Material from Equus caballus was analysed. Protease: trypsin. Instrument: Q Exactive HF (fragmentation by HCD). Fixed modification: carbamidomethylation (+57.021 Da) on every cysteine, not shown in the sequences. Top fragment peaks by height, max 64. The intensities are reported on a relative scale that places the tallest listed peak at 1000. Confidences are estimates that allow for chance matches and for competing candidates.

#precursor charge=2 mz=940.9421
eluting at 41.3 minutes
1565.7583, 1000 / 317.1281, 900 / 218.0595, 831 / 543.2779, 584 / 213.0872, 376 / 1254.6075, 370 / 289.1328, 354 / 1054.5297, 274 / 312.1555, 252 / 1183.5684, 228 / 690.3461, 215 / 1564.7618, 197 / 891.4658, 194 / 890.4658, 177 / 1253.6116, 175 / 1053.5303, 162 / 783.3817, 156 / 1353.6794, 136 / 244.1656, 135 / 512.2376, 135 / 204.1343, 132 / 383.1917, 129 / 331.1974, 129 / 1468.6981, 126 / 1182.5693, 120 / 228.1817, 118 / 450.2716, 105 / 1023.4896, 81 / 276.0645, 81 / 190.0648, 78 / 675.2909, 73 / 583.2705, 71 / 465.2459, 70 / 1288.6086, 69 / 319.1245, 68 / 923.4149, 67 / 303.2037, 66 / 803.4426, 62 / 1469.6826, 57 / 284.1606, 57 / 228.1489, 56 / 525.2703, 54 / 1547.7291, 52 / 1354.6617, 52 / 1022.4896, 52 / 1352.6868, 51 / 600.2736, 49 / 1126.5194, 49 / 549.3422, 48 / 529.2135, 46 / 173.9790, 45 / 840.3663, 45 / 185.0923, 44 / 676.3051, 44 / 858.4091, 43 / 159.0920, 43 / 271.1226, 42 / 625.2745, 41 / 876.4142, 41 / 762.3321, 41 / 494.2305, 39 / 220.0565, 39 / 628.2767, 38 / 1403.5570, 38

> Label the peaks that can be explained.
SP internal at 185.0923; a2 at 190.0648; PD internal at 213.0872; b2 at 218.0595; y2 at 244.1656; a3 at 289.1328; VPD internal at 312.1555; b3 at 317.1281; y3 at 331.1974; PDVA internal at 383.1917; PDVAE internal at 512.2376; y5-H2O at 525.2703; b5 at 529.2135; y5 at 543.2779; y10-NH3++ at 583.2705; b6 at 628.2767; y6 at 690.3461; y8 at 890.4658; y8 13C at 891.4658; y9 at 1053.5303; y10 at 1182.5693; y11 at 1253.6116; y12 at 1352.6868; y14-NH3 at 1547.7291; y14 at 1564.7618

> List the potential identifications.
CGVPDVAEYSLFPDSPK
ID confidence: high
Could also be: none

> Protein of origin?
Matrix metallopeptidase 7 (MMP7, A0A9L0T9Q1), residues 87 to 103.

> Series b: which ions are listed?
b2, b3, b5 and b6.

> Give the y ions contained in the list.
y2, y3, y5, y6, y8, y9, y10, y11, y12 and y14.

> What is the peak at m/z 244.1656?
The ion observed at m/z 244.1656 is y2. It represents the last 2 residues (PK), charge 1+.